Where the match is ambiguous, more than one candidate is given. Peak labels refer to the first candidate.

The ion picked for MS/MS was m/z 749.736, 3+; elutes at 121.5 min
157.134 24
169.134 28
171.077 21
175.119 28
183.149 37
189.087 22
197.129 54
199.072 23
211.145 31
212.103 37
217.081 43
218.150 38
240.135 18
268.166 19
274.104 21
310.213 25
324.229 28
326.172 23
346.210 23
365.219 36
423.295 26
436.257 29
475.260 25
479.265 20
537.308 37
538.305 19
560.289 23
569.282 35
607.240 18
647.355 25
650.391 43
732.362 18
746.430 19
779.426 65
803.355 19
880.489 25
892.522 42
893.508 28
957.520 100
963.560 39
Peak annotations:
  218.150 y2 +AK
  365.219 y3 +F
  436.257 y4 +A
  537.308 y5 +T
  650.391 y6 +L
  779.426 y7 +E
  892.522 y8 +I
  963.560 y9 +A
  197.129 b2 +VP
  310.213 b3 +I
  423.295 b4 +I
  880.489 b10
  732.362 y14-H2O 2+
  169.134 a2
  171.077 int. ST-H2O
  183.149 int. PI-CO
  189.087 int. ST
  199.072 int. SE-H2O
  211.145 int. PI
  217.081 int. SE
  324.229 int. PII
Suggested sequence: VPIIAGTGGNSTSEAIELTAFAK (near certain, 99%)
Modified residues: none
Bond coverage: 12 of 22
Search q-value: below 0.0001
Residues whose order the peaks leave open: V1-P2, A5-N10, S11-E14, A22-K23

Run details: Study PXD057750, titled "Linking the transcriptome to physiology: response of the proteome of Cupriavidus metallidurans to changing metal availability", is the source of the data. The material is from Cupriavidus metallidurans CH34. The sample: medium: Tris-buffered mineral salt medium with sodium gluconate. Proteolysis: trypsin. MS2 spectra: HCD, acquired on Orbitrap Exploris 480.